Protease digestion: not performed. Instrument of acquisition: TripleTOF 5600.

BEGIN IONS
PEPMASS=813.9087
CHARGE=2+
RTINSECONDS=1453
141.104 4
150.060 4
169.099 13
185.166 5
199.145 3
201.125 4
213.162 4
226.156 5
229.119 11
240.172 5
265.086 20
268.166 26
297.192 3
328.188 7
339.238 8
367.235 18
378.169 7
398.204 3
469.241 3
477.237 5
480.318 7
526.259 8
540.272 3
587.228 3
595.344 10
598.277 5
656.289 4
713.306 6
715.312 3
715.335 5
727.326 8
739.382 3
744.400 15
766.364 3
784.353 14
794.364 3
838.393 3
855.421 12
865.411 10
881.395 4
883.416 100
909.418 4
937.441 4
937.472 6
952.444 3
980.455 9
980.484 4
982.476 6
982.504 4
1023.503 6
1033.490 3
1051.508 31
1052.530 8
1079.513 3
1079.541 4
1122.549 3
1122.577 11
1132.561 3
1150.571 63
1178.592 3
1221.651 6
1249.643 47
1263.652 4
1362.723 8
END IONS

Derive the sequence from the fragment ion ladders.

The precursor, m/z 813.9087 with charge state 2+, has neutral mass 1625.803 Da.

The y series is read from the C-terminus and starts from water plus a proton (19.018):
y1 150.060: +131.042 = M
y2 265.086: +115.026 = D
y3 378.169: +113.083 = L/I
y4 477.237: +99.068 = V
y ion 744.400: +267.163 = residues left unassigned
Step from the final y ion to the whole peptide (MH+): 882.41 = residues left unassigned

Here is the b series, read from the N-terminus and starting from a proton (1.007):
b2 169.099: +168.092 = a gap, perhaps A + P
b3 297.192: +128.093 = K
b5 469.241: +172.049 = a gap, perhaps D + G
b6 598.277: +129.036 = E
b7 727.326: +129.049 = E
b8 784.353: +57.027 = G
b9 883.416: +99.063 = V
b10 980.455: +97.039 = P
b11 1051.508: +71.053 = A
b12 1150.571: +99.063 = V
b13 1249.643: +99.072 = V
b14 1362.723: +113.080 = L/I
Between the last b ion and the whole peptide (MH+ - H2O): 246.08 = a gap, perhaps D + M

From these steps alone: <gap 168.092>K<gap 172.049>EEGVPAVVLDM. I and L are not distinguished.

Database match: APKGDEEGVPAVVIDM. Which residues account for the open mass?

Gap 168.092 -> AP (168.090)
Gap 172.049 -> GD (172.048)
Calculated mass 1625.797 Da; observed 1625.803 Da.

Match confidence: near certain
Labelled peaks: 150.06 y1 | 265.09 y2 | 378.17 y3 | 477.24 y4 | 744.40 y7 | 169.10 b2 | 297.19 b3 | 469.24 b5 | 598.28 b6 | 727.33 b7 | 784.35 b8 | 883.42 b9 | 980.46 b10 | 1051.51 b11 | 526.26 b11++ | 1150.57 b12 | 1249.64 b13 | 1362.72 b14 | 739.38 b15++ | 865.41 b9-H2O | 1033.49 b11-H2O | 1132.56 b12-H2O | 141.10 a2 | 855.42 a9 | 1122.58 a12 | 1221.65 a13 | 185.17 internal VI-CO | 199.15 internal VV | 201.13 internal ID-CO | 213.16 internal VI | 226.16 internal PK | 229.12 internal ID | 268.17 internal VPA | 328.19 internal VID | 367.24 internal VPAV | 398.20 internal PKGD | 480.32 internal PAVVI | 595.34 internal PAVVID | 656.29 internal PKGDEE